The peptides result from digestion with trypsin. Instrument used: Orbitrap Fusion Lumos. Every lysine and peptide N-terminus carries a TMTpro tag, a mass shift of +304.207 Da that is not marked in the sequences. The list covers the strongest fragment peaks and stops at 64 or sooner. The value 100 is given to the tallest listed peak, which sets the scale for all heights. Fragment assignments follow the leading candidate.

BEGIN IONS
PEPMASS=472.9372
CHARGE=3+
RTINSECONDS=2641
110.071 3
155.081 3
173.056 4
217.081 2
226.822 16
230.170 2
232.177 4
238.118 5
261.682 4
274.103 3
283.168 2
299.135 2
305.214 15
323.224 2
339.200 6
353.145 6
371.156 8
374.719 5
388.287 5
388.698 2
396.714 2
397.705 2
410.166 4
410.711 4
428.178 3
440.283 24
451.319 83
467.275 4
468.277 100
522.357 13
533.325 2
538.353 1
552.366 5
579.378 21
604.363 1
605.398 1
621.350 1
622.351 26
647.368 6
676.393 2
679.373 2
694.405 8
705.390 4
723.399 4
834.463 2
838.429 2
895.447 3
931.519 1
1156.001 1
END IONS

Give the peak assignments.
y1 +K 451.319
y2 +A 522.357
y2 2+ 261.682
y3 +G 579.378
y4 +D 694.405
b1 +Y 468.277
b3 +PG 622.351
b4 +T 723.399
b5 +D 838.429
b6 +G 895.447
y4-H2O 676.393
y6-H2O 834.463
y7-H2O 931.519
b4-H2O 705.390
a1 440.283
int(PG) 155.081
int(DG) 173.056
int(TD) 217.081
int(GTD) 274.103
int(PGTD) 371.156
int(PGTDG) 428.178
tag ion 305.214

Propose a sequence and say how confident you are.
YPGTDGAK 0.99